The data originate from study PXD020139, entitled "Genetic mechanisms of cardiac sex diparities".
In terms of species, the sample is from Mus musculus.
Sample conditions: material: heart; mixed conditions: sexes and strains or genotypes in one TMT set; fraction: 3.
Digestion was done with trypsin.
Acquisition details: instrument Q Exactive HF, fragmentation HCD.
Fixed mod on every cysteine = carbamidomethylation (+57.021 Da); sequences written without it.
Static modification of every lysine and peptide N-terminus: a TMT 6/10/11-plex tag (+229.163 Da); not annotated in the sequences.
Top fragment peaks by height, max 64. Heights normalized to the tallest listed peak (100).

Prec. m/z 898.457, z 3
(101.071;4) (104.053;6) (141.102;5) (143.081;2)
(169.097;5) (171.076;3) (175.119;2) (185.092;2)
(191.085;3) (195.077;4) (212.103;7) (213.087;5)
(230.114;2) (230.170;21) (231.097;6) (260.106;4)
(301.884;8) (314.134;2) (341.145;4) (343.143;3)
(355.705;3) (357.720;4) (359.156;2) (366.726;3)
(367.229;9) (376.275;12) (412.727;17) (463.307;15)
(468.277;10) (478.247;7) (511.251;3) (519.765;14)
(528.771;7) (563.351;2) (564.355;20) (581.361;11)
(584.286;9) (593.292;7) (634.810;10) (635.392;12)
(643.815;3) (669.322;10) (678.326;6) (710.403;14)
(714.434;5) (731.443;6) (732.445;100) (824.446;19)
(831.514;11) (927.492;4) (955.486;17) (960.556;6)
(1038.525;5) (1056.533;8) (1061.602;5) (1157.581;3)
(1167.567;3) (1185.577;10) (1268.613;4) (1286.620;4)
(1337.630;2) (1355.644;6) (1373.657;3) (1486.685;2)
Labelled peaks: y1 = 376.275; y2 = 463.307; y3 = 564.355; y4 = 635.392; y5 = 732.445; y5(2+) = 366.726; y6 = 831.514; y7 = 960.556; y8 = 1061.602; b1 = 367.229; b2 = 468.277; b3 = 581.361; b4 = 710.403; b4(2+) = 355.705; b5 = 824.446; b5(2+) = 412.727; b6 = 955.486; b6(2+) = 478.247; b7 = 1056.533; b7(2+) = 528.771; b8 = 1185.577; b8(2+) = 593.292; b9 = 1286.620; b9(2+) = 643.815; b10 = 1373.657; y5-H2O = 714.434; y5-H2O(2+) = 357.720; b3-H2O = 563.351; b7-H2O = 1038.525; b7-H2O(2+) = 519.765; b8-H2O = 1167.567; b8-H2O(2+) = 584.286; b9-H2O = 1268.613; b9-H2O(2+) = 634.810; b10-H2O = 1355.644; b10-H2O(2+) = 678.326; b11-H2O = 1486.685; a6 = 927.492; a8 = 1157.581; PA-CO internal = 141.102; PA internal = 169.097; QT-H2O internal = 212.103; TE-H2O internal = 213.087; QT internal = 230.114; TE internal = 231.097; MQ internal = 260.106; QTE-H2O internal = 341.145; QTE internal = 359.156; imm. Q = 101.071; imm. M = 104.053; intact tag = 230.170
Possible peptides:
1) HTIENMTETSMQTEVPATSK (high, 99%)
Chemical formula: C107[13C]8H191N27[15N]2O40S2
Explained intensity: 91%
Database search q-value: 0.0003
Neutral mass: 2692.349 Da
Order not fixed by the main ion series: M11-Q12